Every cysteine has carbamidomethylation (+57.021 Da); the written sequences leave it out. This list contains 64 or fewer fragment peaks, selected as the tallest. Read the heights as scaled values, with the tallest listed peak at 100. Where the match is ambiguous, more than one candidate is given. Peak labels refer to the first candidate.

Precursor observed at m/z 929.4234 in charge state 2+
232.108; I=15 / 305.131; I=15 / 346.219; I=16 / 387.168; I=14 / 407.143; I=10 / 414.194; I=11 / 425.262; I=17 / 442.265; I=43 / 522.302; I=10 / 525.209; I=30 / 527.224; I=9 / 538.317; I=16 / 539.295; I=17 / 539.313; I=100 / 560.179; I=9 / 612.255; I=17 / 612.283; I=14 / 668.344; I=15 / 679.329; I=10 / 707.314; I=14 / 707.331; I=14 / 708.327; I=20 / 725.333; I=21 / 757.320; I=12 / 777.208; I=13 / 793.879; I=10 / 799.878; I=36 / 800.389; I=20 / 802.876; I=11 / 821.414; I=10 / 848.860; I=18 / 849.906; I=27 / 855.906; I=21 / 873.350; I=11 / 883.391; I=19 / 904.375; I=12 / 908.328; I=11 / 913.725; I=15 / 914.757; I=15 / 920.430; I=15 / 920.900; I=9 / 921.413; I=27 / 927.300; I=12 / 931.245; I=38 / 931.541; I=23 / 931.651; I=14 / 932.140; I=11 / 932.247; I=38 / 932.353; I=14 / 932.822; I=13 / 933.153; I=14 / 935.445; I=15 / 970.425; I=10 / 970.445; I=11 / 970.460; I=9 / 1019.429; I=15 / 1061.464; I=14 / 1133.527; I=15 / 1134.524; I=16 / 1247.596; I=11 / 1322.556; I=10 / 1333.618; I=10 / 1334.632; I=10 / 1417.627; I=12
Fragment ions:
* 442.265 = y4
* 539.313 = y5
* 668.344 = y6
* 970.460 = y9
* 1133.527 = y10
* 1333.618 = y12
* 799.878 = y14++
* 525.209 = b4
* 612.255 = b5
* 725.333 = b6
* 1019.429 = b8
* 757.320 = b13++
* 522.302 = y5-NH3
* 821.414 = y8-H2O
* 707.331 = b6-H2O
* 708.327 = b6-NH3
* 232.108 = a2
* 920.430 = prec-H2O++
* 920.900 = prec-NH3++
* 1134.524 = y10 isotope
* 1334.632 = y12 isotope
Top hit: CVHQSLYMGNEPPPTK, probability 99%
Mods: only the fixed ones | Elemental formula: C80H124N22O25S2 | Mass error: -12.2 ppm | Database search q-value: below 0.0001 | Measured neutral mass: 1856.832 Da

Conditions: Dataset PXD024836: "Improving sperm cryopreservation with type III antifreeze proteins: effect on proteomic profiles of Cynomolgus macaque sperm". Conditions of this sample: organism: Macaca fascicularis; material: sperm. enzyme=trypsin. Instrument for these spectra: timsTOF Pro.